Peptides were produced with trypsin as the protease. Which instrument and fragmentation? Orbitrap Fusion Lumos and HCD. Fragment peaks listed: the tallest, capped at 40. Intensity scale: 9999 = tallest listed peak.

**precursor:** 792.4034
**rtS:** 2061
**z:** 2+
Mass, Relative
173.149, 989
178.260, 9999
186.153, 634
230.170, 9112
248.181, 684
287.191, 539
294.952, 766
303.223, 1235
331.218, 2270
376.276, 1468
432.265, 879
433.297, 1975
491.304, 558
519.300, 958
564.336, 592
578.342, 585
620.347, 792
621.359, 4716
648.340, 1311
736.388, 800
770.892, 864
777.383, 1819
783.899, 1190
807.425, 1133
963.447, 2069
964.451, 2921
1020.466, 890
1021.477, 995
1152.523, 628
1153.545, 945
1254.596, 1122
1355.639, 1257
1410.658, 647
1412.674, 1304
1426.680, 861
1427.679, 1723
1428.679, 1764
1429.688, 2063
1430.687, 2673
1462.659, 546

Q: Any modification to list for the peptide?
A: Yes. To be listed: a TMT 6/10/11-plex tag on the N-terminus and a TMT 6/10/11-plex tag on K11.

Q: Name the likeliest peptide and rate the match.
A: (tmt)-TTSEEADGMGK(tmt), 0.99

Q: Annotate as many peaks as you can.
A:
  230.170 intact tag
  303.223 a1
  331.218 b1
  376.276 y1
  432.265 b2
  433.297 y2
  491.304 a3
  519.300 b3
  564.336 y3
  620.347 a4
  621.359 y4
  648.340 b4
  736.388 y5
  777.383 b5
  807.425 y6
  963.447 b7
  1020.466 b8
  1021.477 b8 M+1

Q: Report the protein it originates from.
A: Transport and Golgi organization protein 1 homolog (Mia3, A0A9J7JJW1), residues 759 to 769 (not unique: other genes encoding it, 2).

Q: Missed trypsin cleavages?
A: There are none.